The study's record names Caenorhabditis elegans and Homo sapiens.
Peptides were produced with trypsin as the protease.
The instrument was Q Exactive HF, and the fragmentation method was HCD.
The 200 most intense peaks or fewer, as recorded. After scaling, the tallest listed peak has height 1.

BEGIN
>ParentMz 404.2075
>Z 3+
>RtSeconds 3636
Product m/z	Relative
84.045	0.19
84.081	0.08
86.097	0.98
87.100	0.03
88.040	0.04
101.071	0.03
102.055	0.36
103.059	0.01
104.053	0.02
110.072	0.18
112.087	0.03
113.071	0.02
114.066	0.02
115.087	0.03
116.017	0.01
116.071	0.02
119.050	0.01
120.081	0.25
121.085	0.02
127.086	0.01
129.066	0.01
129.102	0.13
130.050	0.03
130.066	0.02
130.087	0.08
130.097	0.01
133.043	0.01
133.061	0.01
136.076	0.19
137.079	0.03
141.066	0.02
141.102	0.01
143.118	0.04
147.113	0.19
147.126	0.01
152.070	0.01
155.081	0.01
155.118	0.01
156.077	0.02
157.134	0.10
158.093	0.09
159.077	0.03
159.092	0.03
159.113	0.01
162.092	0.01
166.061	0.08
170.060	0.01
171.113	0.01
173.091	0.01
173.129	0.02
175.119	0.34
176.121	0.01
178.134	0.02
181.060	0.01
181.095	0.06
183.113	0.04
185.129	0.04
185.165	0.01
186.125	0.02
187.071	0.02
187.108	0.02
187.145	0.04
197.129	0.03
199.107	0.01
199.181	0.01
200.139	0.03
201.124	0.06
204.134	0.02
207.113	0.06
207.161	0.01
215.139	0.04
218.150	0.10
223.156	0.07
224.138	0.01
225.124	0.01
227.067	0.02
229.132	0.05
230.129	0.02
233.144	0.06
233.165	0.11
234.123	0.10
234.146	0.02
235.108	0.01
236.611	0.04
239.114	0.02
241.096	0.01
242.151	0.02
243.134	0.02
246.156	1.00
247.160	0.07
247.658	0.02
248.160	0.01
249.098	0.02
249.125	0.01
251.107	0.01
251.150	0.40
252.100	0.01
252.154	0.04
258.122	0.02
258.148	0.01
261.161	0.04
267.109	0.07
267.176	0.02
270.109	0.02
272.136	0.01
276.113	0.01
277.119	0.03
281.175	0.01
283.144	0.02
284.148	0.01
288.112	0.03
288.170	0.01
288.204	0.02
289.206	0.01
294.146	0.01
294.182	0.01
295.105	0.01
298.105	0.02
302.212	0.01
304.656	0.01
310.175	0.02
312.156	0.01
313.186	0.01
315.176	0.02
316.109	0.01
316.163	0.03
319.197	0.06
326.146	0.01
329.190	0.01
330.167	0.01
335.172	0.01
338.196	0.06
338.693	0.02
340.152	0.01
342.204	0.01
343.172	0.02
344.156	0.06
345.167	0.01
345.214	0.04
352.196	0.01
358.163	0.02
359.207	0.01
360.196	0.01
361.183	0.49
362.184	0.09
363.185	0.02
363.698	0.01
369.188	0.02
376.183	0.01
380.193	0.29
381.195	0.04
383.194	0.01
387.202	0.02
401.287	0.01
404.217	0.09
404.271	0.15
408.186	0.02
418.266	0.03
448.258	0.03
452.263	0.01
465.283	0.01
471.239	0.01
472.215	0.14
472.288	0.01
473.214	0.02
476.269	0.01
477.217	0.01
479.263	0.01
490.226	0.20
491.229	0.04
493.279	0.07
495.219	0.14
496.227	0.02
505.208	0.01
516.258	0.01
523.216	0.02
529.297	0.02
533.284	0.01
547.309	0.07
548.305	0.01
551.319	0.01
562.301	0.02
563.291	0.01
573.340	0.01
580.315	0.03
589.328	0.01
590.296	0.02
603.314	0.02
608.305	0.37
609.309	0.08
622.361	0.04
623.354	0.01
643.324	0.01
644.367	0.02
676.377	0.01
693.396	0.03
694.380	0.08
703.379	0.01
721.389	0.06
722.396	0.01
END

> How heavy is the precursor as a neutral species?
The neutral mass is 1209.601 Da, from (m/z − 1.00728) × 3.

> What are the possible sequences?
1. LHELDLEN(deam)AR (prob. 0.99)

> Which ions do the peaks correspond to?
175.12	y1
246.16	y2
361.18	y3
181.10	y3^2
490.23	y4
603.31	y5
251.15	b2
380.19	b3
493.28	b4
608.31	b5
304.66	b5^2
721.39	b6
158.09	y1-17
229.13	y2-17
343.17	y3-18
344.16	y3-17
472.22	y4-18
236.61	y4-18^2
590.30	b5-18
703.38	b6-18
223.16	a2
352.20	a3
465.28	a4
693.40	a6
159.08	internal-N(deam)A-28
187.07	internal-N(deam)A
215.14	internal-EL-28
225.12	internal-EL-18
239.11	internal-HE-28
243.13	internal-EL
249.10	internal-HE-18
267.11	internal-HE
340.15	internal-ELD-18
342.20	internal-LDL
358.16	internal-ELD
495.22	internal-HELD
84.05	imm(E-18)
86.10	imm(L/I)
88.04	imm(D)
102.06	imm(E)
110.07	imm(H)
112.09	imm(R-17)
87.10	imm(L/I) 13C
103.06	imm(E) 13C
176.12	y1 13C
247.16	y2 13C
252.15	b2 13C
362.18	y3 13C
363.19	y3 13C2
381.20	b3 13C
473.21	y4-18 13C
491.23	y4 13C
496.23	internal-HELD 13C
609.31	b5 13C
722.40	b6 13C

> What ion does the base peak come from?
For m/z 246.156, the assignment is y2: the last 2 residues (AR), charge 1+.

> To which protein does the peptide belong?
Paramyosin (unc-15, P10567, Caenorhabditis elegans), residues 450 to 459.

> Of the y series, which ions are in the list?
y1, y2, y3, y4 and y5.